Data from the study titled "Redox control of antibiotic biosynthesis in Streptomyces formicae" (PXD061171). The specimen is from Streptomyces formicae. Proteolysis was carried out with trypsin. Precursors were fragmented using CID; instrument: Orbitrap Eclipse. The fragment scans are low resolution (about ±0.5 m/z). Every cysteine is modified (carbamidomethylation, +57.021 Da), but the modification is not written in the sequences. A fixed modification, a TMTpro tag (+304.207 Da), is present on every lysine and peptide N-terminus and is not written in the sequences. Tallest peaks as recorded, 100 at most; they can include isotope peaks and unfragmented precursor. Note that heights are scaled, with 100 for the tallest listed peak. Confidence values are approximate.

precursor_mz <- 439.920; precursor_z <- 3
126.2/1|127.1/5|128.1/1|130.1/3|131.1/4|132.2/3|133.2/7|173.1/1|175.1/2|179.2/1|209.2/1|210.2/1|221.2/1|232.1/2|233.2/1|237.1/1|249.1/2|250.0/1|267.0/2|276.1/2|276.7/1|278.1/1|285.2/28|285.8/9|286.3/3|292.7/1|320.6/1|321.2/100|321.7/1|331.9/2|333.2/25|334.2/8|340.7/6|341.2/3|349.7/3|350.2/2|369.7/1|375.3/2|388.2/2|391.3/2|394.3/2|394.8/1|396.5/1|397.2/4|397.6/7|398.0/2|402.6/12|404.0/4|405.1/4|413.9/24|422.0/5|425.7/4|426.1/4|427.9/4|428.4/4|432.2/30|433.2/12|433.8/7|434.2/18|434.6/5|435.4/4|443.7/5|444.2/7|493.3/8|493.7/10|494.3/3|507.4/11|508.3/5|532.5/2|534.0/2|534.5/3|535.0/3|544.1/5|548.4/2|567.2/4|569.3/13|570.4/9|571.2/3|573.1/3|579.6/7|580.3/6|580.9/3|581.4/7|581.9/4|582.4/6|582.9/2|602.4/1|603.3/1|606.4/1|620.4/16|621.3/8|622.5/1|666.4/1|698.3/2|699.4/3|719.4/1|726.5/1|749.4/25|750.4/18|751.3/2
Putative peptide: TTLEHVTGR
Confidence: 99%
Chemical formula: C50[13C]7H97N15[15N]2O18 | Cleavages seen: 6 of 8 | Protein match: Redox-sensing transcriptional regulator QorR (KY5_5755c, A0A291QH54) | Species: Streptomyces formicae | Residues the ladder does not order: T1-T2, G8-R9
Fragment assignments: 232.1: y2; 285.2: y5^2; 333.2: y3; 349.7: y6^2; 432.2: y4; 433.2: y4 13C; 434.2: precursor-H2O^3; 443.7: b5^2; 493.7: b6^2; 507.4: b2; 508.3: b2 13C; 569.3: y5; 620.4: b3; 621.3: b3 13C; 698.3: y6; 749.4: b4